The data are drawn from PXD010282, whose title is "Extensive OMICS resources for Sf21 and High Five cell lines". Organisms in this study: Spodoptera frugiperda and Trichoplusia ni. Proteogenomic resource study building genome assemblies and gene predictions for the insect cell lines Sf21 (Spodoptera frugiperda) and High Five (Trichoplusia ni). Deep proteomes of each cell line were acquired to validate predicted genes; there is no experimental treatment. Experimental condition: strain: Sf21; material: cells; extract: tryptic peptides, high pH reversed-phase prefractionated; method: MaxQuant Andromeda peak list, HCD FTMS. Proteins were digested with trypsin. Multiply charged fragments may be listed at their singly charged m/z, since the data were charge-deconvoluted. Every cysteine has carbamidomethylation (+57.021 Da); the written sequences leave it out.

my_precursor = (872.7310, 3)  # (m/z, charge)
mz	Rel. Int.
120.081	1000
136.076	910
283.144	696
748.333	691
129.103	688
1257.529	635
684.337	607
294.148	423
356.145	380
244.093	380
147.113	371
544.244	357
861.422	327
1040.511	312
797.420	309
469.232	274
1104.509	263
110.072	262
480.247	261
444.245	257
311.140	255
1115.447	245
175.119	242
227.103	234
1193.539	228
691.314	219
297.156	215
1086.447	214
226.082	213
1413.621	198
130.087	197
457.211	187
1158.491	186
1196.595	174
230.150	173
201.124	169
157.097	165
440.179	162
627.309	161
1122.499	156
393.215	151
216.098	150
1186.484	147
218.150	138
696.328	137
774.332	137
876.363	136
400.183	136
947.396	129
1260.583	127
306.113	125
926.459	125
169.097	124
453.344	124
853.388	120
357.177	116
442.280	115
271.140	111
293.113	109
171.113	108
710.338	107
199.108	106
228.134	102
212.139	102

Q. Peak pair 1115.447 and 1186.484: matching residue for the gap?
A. Observed difference: 71.037. Matching residue: alanine (A). Residue mass: 71.037.

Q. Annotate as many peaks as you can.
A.
| m/z | ion |
|---|---|
| 147.11 | y1 |
| 294.15 | y2 |
| 457.21 | y3 |
| 544.24 | y4 |
| 691.31 | y5 |
| 748.33 | y6 |
| 861.42 | y7 |
| 1104.51 | y9 |
| 1260.58 | y11 |
| 311.14 | b2 |
| 440.18 | b3 |
| 853.39 | b6 |
| 1115.45 | b8 |
| 1186.48 | b9 |
| 1257.53 | b10 |
| 1413.62 | b12 |
| 129.10 | y1-H2O |
| 130.09 | y1-NH3 |
| 230.15 | y2-CH4SO |
| 393.22 | y3-CH4SO |
| 480.25 | y4-CH4SO |
| 684.34 | y6-CH4SO |
| 797.42 | y7-CH4SO |
| 926.46 | y8-CH4SO |
| 1040.51 | y9-CH4SO |
| 1196.60 | y11-CH4SO |
| 283.14 | a2 |
| 1158.49 | a9 |
| 157.10 | int VG |
| 171.11 | int AV |
| 216.10 | int NE-CO |
| 226.08 | int NE-H2O |
| 228.13 | int AVG |
| 244.09 | int NE |
| 271.14 | int GVN |
| 293.11 | int YE |
| 357.18 | int NEL |
| 400.18 | int GVNE |
| 110.07 | H immonium |
| 120.08 | F immonium |
| 136.08 | Y immonium |

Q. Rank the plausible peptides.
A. FYELYHM(ox)DAAVGVNELGFSYM(ox)K (99%)

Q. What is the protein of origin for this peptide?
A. DNA mismatch repair protein (LOC118281706, A0A9R0DKA6, Spodoptera frugiperda), residues 238 to 259; it is shared, with other genes numbering 2.

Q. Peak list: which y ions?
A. y1, y2, y3, y4, y5, y6, y7, y9 and y11.